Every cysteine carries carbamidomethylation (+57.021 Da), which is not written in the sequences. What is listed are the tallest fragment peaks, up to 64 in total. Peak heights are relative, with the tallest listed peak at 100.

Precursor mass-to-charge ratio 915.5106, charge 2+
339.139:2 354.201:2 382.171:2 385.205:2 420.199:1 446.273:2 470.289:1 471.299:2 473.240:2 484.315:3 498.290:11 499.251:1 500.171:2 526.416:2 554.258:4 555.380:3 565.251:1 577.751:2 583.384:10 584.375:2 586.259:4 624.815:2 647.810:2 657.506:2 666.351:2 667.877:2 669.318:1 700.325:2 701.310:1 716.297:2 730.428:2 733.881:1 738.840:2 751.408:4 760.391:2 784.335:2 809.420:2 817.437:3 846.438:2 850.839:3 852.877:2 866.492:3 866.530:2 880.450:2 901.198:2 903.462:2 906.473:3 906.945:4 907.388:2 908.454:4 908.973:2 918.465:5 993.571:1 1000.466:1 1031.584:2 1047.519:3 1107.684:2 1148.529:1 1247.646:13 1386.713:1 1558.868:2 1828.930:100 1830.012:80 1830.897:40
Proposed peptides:
* IKELVPSVQLYSSNPR | 90%
PTMs: none; Precursor error: +1.1 ppm; Explained intensity: 30%; Cleavages seen: 5 of 15; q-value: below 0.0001
Fragment ions: 354.201 b_3-NH3, 484.315 b_4, 583.384 b_5, 866.530 b_8, 1107.684 b_10, 1247.646 y_11, 1558.868 b_14, 1830.012 parent

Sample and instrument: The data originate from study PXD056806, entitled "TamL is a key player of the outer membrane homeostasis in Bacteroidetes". Source species: Flavobacterium johnsoniae. Protease used: trypsin. Tandem mass spectra were obtained on timsTOF Pro.